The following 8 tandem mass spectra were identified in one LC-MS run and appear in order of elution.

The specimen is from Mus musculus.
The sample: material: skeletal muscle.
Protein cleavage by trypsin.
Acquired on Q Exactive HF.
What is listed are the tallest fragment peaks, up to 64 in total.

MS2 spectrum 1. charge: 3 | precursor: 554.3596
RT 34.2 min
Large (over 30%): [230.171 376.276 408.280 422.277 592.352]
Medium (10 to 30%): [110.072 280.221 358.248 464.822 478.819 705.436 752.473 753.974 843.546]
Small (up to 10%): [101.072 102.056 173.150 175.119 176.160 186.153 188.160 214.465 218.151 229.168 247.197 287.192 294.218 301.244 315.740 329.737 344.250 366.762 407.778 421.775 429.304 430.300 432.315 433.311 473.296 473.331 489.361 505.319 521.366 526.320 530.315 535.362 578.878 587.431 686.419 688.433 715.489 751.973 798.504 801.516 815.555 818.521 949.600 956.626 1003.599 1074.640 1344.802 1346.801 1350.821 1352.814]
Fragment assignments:
230.171: cleaved tag
422.277: b4++
376.276: y1
592.352: y3
478.819: b5++
705.436: y4
843.546: b4
358.248: b3++
505.319: y2
535.362: b6++
587.431: b1
815.555: a4
956.626: b5
578.878: b7++
1074.640: y8
818.521: y5
329.737: b2++
1003.599: y7
101.072: immonium Q
102.056: immonium E
715.489: b3
294.218: b1++
Peptide: [+229.1629]-K[+229.1629]AGQLISEK[+229.1629]
Chance of being right: 99%
Also possible: n/a
Elemental formula: C66[13C]12H136N15[15N]3O20

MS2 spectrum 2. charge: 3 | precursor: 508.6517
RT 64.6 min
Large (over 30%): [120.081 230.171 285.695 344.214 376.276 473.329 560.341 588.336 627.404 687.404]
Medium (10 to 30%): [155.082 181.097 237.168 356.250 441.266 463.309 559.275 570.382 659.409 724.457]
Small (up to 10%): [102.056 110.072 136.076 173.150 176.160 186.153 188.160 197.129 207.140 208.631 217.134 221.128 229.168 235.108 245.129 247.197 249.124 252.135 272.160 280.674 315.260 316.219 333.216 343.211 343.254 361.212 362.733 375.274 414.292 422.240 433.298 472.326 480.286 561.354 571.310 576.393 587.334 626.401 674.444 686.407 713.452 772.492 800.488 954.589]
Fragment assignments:
473.329: y2
344.214: b1
588.336: b3
230.171: cleaved tag
687.404: b4
376.276: y1
120.081: immonium F
627.404: y4
560.341: a3
285.695: y3++
155.082: int(PG)
441.266: b2
659.409: a4
570.382: y3
724.457: y5
237.168: y2++
316.219: a1
800.488: b5
245.129: int(PF)
217.134: int(PF-CO)
252.135: int(PGP)
362.733: y5++
772.492: a5
571.310: b3-NH3
Peptide: [+229.1629]-NPFVLPGPPK[+229.1629]
Chance of being right: 99%
Also possible: n/a
Elemental formula: C68[13C]8H120N14[15N]2O16

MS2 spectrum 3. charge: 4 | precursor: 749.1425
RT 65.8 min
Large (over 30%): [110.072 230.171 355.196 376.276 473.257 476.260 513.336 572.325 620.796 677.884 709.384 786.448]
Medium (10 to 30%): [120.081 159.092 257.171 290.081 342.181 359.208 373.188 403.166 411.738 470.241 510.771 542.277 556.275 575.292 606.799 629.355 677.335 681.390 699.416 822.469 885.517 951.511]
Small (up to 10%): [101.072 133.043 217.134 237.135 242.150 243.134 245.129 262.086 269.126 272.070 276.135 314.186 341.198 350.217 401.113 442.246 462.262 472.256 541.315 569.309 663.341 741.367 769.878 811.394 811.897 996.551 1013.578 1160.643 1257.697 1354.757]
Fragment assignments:
473.257: b3
110.072: immonium H
572.325: b4
355.196: b5++
376.276: y1
513.336: y2
620.796: b9++
786.448: y4
709.384: b5
476.260: b7++
230.171: cleaved tag
677.884: y9++
470.241: int(PPFQ)
556.275: b8++
699.416: y3
411.738: b6++
885.517: y5
120.081: immonium F
677.335: b10++
373.188: int(PFQ)
257.171: y2++
290.081: int(EC[+57.0215])
822.469: b6
681.390: a5
159.092: immonium W
951.511: b7
342.181: int(PPF)
629.355: y8++
403.166: int(LEC[+57.0215])
217.134: int(PF-CO)
1257.697: y8
101.072: immonium Q
741.367: b11++
245.129: int(PF)
1354.757: y9
769.878: b12++
472.256: int(PFQV)
569.309: int(PPFQV)
272.070: int(EC[+57.0215]-H2O)
1160.643: y7
237.135: int(VH)
133.043: immonium C(cam)
811.897: b13-NH3++
996.551: y6-NH3
262.086: int(EC[+57.0215]-CO)
811.394: b13-H2O++
1013.578: y6
276.135: int(FQ)
243.134: int(LE)
350.217: int(VHL)
242.150: int(LQ)
Peptide: [+229.1629]-GADVHLEC[+57.0215]ELQGTPPFQVSWHK[+229.1629]
Chance of being right: 99%
Also possible: n/a
Elemental formula: C129[13C]8H207N33[15N]2O38S

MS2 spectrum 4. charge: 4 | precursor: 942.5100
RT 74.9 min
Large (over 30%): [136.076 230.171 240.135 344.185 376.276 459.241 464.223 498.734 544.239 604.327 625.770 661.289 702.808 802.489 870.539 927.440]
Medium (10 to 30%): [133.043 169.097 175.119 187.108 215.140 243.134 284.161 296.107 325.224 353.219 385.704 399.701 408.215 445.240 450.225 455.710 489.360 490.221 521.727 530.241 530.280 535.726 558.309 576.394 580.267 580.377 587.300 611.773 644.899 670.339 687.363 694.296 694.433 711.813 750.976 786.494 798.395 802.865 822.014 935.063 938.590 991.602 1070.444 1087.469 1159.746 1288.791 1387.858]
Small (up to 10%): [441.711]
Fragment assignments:
230.171: cleaved tag
802.489: y5
870.539: y12++
376.276: y1
240.135: int(PAA)
459.241: b2
927.440: b7-CH4SO
136.076: immonium Y
580.377: y6++
694.433: y8++
576.394: y3
587.300: b4
530.280: b3
353.219: y4++
1159.746: y6
1387.858: y8
786.494: y10++
750.976: y9++
1288.791: y7
670.339: b5-CH4SO
935.063: y13++
489.360: y2
991.602: y14++
644.899: y7++
798.395: b6-CH4SO
133.043: immonium C(cam)
1087.469: b8-CH4SO
822.014: y11++
Peptide: [+229.1629]-NDAGM[+15.9949]QEC[+57.0215]YATLSVLEPAAIVEK[+229.1629]PESIK[+229.1629]
Chance of being right: 99%
Also possible: n/a
Elemental formula: C156[13C]12H275N36[15N]3O53S2

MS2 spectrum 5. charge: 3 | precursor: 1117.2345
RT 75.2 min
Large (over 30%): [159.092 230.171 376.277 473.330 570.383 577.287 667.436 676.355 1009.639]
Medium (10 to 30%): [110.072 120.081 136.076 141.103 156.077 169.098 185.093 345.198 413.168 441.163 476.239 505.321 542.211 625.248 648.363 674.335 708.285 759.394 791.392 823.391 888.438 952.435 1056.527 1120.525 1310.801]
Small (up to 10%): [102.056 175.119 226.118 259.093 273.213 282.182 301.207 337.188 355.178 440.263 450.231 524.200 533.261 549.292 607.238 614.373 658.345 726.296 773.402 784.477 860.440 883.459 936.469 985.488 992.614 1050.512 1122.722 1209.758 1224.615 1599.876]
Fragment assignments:
570.383: y3
230.171: cleaved tag
376.277: y1
1009.639: y7
473.330: y2
577.287: b3
676.355: b4
159.092: immonium W
888.438: b6-CH4SO
169.098: int(PA)
345.198: b1
759.394: b5-CH4SO
120.081: immonium F
648.363: a4
952.435: b6
476.239: b2
505.321: y7++
1056.527: b8-CH4SO
141.103: int(PA-CO)
1120.525: b8
185.093: int(PS)
823.391: b5
1310.801: y10
355.178: int(PAW)
992.614: y7-NH3
1209.758: y9
549.292: a3
440.263: int(PSVR)
337.188: int(PAPA)
1599.876: y12
985.488: b7-CH4SO
1122.722: y8
658.345: b4-H2O
1224.615: b10-CH4SO
102.056: immonium E
Peptide: [+229.1629]-DMTVM[+15.9949]EPAPAWFEC[+57.0215]ETSIPSVRPPK[+229.1629]
Chance of being right: 99%
Also possible: n/a
Elemental formula: C143[13C]8H235N33[15N]2O44S3

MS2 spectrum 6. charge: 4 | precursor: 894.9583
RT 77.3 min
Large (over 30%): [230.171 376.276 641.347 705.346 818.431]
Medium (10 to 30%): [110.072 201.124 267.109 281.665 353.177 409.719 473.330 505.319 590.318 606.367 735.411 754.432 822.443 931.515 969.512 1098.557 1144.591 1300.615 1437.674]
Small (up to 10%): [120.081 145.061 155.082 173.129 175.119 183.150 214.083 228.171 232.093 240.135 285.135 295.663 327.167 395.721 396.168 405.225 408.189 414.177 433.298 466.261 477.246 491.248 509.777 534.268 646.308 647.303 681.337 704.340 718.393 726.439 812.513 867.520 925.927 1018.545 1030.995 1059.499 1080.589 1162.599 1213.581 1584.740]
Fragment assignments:
705.346: b5
818.431: b6
641.347: b5-CH4SO
376.276: y1
230.171: cleaved tag
110.072: immonium H
606.367: y3
822.443: y5
754.432: b6-CH4SO
931.515: b7
1144.591: b10-H2O
505.319: y2
1300.615: y9
201.124: int(IS)
590.318: b4
735.411: y4
969.512: y6
1437.674: y10
267.109: int(HE)
1098.557: y7
120.081: immonium F
867.520: b7-CH4SO
925.927: y13++
1162.599: b10
396.168: int(HEF-H2O)
1584.740: y11
1213.581: y8
214.083: int(SGS-H2O)
491.248: b3
1059.499: y16++
414.177: int(HEF)
405.225: int(GPIH)
477.246: int(PIHE)
232.093: int(SGS)
155.082: int(GP)
145.061: int(SG)
1018.545: b8
1030.995: y15++
173.129: int(IS-CO)
285.135: int(FH)
Peptide: [+229.1629]-GM[+15.9949]GVDIISGSLALGPIHEFHSDEFSETEK[+229.1629]
Chance of being right: 99%
Also possible: n/a
Elemental formula: C152[13C]8H248N36[15N]2O52S

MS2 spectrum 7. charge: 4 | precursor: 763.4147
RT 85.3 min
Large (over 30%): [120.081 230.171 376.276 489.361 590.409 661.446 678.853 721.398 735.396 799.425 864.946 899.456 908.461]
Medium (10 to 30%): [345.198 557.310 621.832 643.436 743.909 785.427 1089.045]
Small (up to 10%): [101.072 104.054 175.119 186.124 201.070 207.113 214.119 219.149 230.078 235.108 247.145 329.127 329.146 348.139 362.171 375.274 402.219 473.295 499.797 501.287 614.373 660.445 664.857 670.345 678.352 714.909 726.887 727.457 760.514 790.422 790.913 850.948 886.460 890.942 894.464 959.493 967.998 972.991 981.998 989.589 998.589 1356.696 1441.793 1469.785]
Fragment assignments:
799.425: b12++
661.446: y4
376.276: y1
678.853: b10++
120.081: immonium F
590.409: y3
899.456: b14-H2O++
489.361: y2
735.396: b11++
230.171: cleaved tag
908.461: b14++
864.946: b13++
557.310: b8++
345.198: b1
621.832: b9++
643.436: y4-H2O
1089.045: b17++
207.113: int(SF-CO)
230.078: int(DN)
501.287: b3
329.146: int(VDN)
614.373: b4
219.149: int(FV-CO)
972.991: b15-H2O++
235.108: int(SF)
104.054: immonium M
499.797: b7++
101.072: immonium Q
981.998: b15++
727.457: b5
186.124: int(NV-CO)
790.913: b12-NH3++
760.514: y5
1469.785: b11
1356.696: b10
473.295: a3
1441.793: a11
670.345: b10-NH3++
998.589: b7
726.887: b11-NH3++
214.119: int(NV)
362.171: int(FVD)
247.145: int(FV)
989.589: y7
790.422: b12-H2O++
402.219: b2
Peptide: [+229.1629]-DGVLLRDDENLQMSFVDNVATLK[+229.1629]
Chance of being right: 99%
Also possible: n/a
Elemental formula: C127[13C]8H222N32[15N]2O43S

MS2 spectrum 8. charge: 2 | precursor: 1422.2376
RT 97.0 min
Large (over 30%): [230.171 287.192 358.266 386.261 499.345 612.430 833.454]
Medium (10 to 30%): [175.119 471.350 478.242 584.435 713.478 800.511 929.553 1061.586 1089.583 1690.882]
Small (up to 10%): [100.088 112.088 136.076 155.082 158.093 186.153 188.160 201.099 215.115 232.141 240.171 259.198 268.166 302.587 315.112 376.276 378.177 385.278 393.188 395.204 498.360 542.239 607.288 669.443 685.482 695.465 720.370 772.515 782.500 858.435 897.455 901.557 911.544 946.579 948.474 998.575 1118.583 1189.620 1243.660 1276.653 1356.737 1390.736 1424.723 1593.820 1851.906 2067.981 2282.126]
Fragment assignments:
386.261: b2
499.345: b3
358.266: a2
612.430: b4
833.454: y7-CH4SO
287.192: b1
230.171: cleaved tag
713.478: b5
471.350: a3
929.553: b7
478.242: y4-CH4SO
1089.583: b8
800.511: b6
1061.586: a8
584.435: a4
175.119: y1
1690.882: y16-CH4SO
782.500: b6-H2O
395.204: y3
911.544: b7-H2O
259.198: a1
901.557: a7
268.166: int(PGI)
158.093: y1-NH3
695.465: b5-H2O
948.474: y8-CH4SO
232.141: y2
1118.583: y10-CH4SO
1276.653: y12-CH4SO
1243.660: b10
897.455: y7
378.177: y3-NH3
315.112: int(C[+57.0215]PG)
607.288: y5-CH4SO
155.082: int(PG)
215.115: y2-NH3
1356.737: b11
685.482: a5
136.076: immonium Y
112.088: immonium R-NH3
1189.620: y11-CH4SO
720.370: y6-CH4SO
1593.820: y15-CH4SO
542.239: y4
772.515: a6
Peptide: [+229.1629]-GVILTSEC[+57.0215]PGIFSAGLDLLEM[+15.9949]YGR
Chance of being right: 99%
Also possible: n/a
Elemental formula: C123[13C]4H204N29[15N]O39S2